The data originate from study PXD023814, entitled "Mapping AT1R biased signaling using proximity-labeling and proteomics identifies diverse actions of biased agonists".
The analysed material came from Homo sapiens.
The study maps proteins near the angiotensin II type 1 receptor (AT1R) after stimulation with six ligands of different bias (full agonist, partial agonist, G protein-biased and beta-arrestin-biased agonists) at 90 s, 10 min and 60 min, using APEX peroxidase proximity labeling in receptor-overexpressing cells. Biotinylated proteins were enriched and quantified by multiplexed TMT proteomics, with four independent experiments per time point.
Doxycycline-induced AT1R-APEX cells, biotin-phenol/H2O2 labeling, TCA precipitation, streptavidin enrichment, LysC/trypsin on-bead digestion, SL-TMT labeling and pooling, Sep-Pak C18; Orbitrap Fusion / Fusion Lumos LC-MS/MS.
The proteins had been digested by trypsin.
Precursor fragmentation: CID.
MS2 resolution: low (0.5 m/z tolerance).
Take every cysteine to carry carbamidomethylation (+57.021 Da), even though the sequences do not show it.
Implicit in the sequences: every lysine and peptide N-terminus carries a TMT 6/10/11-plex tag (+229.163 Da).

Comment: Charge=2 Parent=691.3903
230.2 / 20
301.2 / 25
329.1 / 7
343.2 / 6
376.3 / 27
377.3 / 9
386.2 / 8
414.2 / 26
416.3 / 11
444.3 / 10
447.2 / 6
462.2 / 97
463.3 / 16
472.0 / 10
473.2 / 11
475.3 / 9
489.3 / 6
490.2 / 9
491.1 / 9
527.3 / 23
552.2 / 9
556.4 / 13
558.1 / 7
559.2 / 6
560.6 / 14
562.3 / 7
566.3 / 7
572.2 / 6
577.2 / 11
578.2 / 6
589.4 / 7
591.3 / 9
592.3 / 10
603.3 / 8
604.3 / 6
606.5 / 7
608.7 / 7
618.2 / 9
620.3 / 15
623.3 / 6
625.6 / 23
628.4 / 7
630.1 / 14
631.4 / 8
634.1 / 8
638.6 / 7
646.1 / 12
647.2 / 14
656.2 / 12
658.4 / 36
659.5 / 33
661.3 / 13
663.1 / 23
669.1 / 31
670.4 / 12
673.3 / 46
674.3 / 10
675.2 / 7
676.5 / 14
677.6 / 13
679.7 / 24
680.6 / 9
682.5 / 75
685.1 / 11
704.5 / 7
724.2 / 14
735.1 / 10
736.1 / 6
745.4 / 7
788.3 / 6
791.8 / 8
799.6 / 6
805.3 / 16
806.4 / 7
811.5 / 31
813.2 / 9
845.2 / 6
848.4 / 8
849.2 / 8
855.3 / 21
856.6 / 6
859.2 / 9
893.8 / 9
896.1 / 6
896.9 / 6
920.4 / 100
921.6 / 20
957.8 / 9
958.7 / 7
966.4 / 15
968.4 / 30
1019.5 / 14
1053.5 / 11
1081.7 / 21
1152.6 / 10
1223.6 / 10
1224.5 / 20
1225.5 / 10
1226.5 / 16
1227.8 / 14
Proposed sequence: AIIMFDVTSR
ID confidence: high
Formula: C59[13C]4H105N14[15N]O17S | Theoretical neutral mass: 1380.7638 Da | Precursor error: +1.6 ppm | Bond coverage: 7 of 9 | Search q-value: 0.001 | From protein: GTP-binding nuclear protein Ran (RAN, P62826) | Taxon: Homo sapiens | Precursor neutral mass: 1380.766 Da | Residues whose order the peaks leave open: T8-R10
Fragment assignments: 462.2 y4 | 577.2 y5 | 724.2 y6 | 855.3 y7 | 968.4 y8 | 301.2 b1 | 414.2 b2 | 527.3 b3 | 658.4 b4 | 805.3 b5 | 920.4 b6 | 1019.5 b7 | 386.2 a2 | 682.5 p-H2O 2+ | 463.3 y4 iso1 | 806.4 b5 iso1